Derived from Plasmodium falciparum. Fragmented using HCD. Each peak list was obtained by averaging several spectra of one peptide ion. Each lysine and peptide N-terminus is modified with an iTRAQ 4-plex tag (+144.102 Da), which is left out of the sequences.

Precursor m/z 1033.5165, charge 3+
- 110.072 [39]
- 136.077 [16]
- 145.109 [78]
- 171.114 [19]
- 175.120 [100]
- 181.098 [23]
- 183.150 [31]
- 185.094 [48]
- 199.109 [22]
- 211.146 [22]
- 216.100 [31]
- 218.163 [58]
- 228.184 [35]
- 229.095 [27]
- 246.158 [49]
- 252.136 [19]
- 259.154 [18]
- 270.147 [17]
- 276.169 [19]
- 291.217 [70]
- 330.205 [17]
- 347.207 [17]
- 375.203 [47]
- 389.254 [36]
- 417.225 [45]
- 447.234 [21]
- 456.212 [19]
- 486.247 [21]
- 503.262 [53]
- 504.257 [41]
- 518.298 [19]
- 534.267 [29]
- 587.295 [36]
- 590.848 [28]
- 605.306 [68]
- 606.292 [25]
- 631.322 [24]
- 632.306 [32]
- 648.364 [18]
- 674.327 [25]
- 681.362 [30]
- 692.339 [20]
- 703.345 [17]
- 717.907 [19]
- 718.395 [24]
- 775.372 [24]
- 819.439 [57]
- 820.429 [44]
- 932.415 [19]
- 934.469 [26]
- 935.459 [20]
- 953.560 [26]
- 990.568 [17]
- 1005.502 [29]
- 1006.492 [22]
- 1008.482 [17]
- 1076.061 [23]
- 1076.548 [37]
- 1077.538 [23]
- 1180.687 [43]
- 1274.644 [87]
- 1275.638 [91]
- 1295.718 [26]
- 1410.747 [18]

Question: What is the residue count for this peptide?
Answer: Residues: 22.

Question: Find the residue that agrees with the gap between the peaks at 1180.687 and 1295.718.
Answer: Observed difference: 115.031. Matching residue: aspartate (D). Residue mass: 115.027.

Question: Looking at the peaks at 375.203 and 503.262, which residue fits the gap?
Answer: The interval measures 128.059 and matches glutamine (Q), residue mass 128.059.

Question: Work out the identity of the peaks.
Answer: 175.120 (y1) | 276.169 (y2) | 389.254 (y3) | 518.298 (y4) | 681.362 (y5) | 953.560 (y6) | 1180.687 (y8) | 590.848 (y8²⁺) | 1295.718 (y9) | 648.364 (y9²⁺) | 1410.747 (y10) | 246.158 (b1) | 375.203 (b2) | 503.262 (b3) | 631.322 (b4) | 1076.061 (y15-NH3²⁺) | 218.163 (a1) | 347.207 (a2) | 136.077 (Imm-Y) | 145.109 (whole tag) | 1076.548 (y15-NH3²⁺ iso1)

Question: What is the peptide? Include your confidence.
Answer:
1. TEQQANDQQKNDDDNIKYEITR | 99%

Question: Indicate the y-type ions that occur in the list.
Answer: y1, y2, y3, y4, y5, y6, y8, y9 and y10.